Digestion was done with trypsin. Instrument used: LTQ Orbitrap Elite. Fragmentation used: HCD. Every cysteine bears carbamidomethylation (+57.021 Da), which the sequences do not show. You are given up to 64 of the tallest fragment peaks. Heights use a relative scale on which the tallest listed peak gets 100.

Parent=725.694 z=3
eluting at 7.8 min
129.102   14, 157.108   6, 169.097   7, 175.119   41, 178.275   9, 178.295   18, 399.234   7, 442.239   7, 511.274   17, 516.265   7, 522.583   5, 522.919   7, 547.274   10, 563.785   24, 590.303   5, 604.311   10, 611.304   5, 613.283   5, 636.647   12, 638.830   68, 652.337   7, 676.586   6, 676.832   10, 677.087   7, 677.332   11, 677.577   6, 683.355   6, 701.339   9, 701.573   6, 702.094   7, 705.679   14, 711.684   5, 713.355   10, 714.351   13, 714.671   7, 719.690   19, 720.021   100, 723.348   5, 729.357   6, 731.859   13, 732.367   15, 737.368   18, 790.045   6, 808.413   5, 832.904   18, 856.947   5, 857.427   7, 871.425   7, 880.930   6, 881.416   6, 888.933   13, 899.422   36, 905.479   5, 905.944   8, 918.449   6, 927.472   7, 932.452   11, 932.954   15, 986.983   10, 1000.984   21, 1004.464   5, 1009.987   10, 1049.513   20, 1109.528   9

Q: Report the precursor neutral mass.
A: Result 2174.060 Da; calc: (m/z − 1.00728) × 3.

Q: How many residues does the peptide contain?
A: It has 19 residues.

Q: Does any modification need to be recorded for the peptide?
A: No, none to report.

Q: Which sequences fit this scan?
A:
1) RLEQGEGEARPSQPEAQHR, probability 99%

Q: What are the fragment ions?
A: 175.119 (y1); 511.274 (y4); 737.368 (y6); 1049.513 (y9); 638.830 (y11^2+); 731.859 (y13^2+); 1009.987 (y18^2+); 399.234 (b3); 713.355 (b6); 899.422 (b8); 563.785 (b10^2+); 832.904 (b15^2+); 932.452 (b17^2+); 1000.984 (b18^2+); 157.108 (y1-H2O); 723.348 (y13-NH3^2+); 881.416 (b8-H2O); 1109.528 (b10-NH3); 871.425 (a8); 719.690 (prec-H2O^3+); 720.021 (prec-NH3^3+); 732.367 (y13^2+ 13C); 932.954 (b17^2+ 13C)